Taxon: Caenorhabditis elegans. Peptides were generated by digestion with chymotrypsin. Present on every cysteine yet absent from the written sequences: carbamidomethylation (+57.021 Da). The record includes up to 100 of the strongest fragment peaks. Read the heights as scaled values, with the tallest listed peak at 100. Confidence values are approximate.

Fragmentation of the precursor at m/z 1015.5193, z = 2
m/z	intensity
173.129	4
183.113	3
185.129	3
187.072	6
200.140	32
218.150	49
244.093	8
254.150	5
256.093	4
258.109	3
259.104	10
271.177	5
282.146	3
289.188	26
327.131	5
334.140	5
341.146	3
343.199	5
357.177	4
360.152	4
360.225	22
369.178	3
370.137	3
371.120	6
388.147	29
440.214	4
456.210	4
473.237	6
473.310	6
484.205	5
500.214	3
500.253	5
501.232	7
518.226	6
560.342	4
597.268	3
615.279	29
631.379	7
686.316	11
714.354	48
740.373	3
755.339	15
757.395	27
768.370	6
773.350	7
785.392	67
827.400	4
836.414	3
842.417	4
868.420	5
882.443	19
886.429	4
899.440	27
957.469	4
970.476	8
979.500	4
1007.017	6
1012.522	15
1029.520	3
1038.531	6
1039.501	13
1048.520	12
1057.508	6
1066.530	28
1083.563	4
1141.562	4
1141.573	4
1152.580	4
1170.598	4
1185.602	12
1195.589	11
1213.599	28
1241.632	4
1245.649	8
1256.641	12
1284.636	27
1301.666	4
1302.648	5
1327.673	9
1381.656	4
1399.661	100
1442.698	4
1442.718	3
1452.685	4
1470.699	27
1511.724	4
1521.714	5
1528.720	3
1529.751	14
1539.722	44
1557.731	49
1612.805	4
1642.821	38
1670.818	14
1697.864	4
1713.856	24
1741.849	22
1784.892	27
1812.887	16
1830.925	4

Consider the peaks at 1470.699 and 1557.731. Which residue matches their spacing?
The two peaks differ by 87.032; this matches serine (S), residue mass 87.032.

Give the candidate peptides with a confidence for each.
SGNEIGRAPPSFADASIAAKA (prob. 99%)

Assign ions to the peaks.
185.129 (internal IA), 187.072 (internal AD), 200.140 (y2-H2O), 218.150 (y2), 244.093 (internal NE), 258.109 (internal ADA), 259.104 (b3), 271.177 (y3-H2O), 282.146 (internal PPS), 289.188 (y3), 334.140 (internal FAD), 343.199 (y4-NH3), 357.177 (internal NEI), 360.152 (a4), 360.225 (y4), 370.137 (b4-H2O), 371.120 (b4-NH3), 388.147 (b4), 473.237 (a5), 473.310 (y5), 484.205 (b5-NH3), 500.253 (internal PPSFA), 501.232 (b5), 518.226 (internal PSFAD), 560.342 (y6), 615.279 (internal PPSFAD), 631.379 (y7), 714.354 (b7), 757.395 (a8), 768.370 (b8-NH3), 785.392 (b8), 827.400 (b17-NH3 2+), 882.443 (b9), 979.500 (b10), 1007.017 (prec-NH3 2+), 1038.531 (a11), 1048.520 (b11-H2O), 1066.530 (b11), 1185.602 (a12), 1195.589 (b12-H2O), 1213.599 (b12), 1245.649 (y13), 1256.641 (a13), 1284.636 (b13), 1381.656 (b14-H2O), 1399.661 (b14), 1442.698 (a15), 1452.685 (b15-H2O), 1470.699 (b15), 1539.722 (b16-H2O), 1557.731 (b16), 1642.821 (a17), 1670.818 (b17), 1713.856 (a18), 1741.849 (b18), 1784.892 (a19), 1812.887 (b19)